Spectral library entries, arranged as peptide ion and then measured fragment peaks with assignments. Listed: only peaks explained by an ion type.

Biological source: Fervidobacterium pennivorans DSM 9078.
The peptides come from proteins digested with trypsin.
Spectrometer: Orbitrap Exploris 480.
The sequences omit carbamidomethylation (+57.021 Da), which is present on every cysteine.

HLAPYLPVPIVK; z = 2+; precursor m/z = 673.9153
[129.103,154] "y1-H2O"
[130.086,65] "y1-NH3"
[136.075,64] "immonium Y"
[147.113,132] "y1"
[169.097,31] "int(AP)"
[169.134,48] "int(PV-CO)"
[183.150,96] "int(LP-CO)"
[197.129,48] "int(PV)"
[211.145,153] "int(LP)"
[223.156,767] "a2"
[228.172,41] "y2-H2O"
[233.131,30] "int(PY-CO)"
[246.182,230] "y2"
[251.151,999] "b2"
[261.124,89] "int(PY)"
[304.177,636] "b3-H2O"
[310.214,112] "int(LPV)"
[322.188,280] "b3"
[332.161,40] "int(APY)"
[348.198,32] "b6^2+"
[374.210,132] "int(PYL)"
[396.727,71] "b7^2+"
[407.266,59] "int(LPVP)"
[445.246,71] "int(LAPY)"
[446.255,51] "b8^2+"
[456.319,577] "y4"
[471.260,34] "int(PYLP)"
[506.337,56] "int(PVPIV)"
[570.330,101] "int(PYLPV)"
[582.307,50] "b5"
[652.440,321] "y6"
[667.394,32] "a6"
[695.389,226] "b6"
[765.527,58] "y7"
[863.521,40] "a8"
[891.511,248] "b8"
[928.590,48] "y8"
[1025.642,444] "y9"
[1096.677,434] "y10"
[1101.643,58] "b10"
[1209.756,59] "y11"
Chance of being right: 99%

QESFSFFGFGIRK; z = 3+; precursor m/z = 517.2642
[120.081,999] "immonium F"
[129.102,75] "y1-H2O"
[147.112,31] "y1"
[241.081,37] "b2-NH3"
[339.208,35] "y6^2+"
[412.742,80] "y7^2+"
[473.318,145] "y4"
[529.792,50] "y9^2+"
[561.228,53] "b5-H2O"
[620.387,85] "y5"
[677.407,326] "y6"
[708.296,40] "b6-H2O"
[824.475,179] "y7"
[971.543,36] "y8"
[1058.574,50] "y9"
Chance of being right: 99%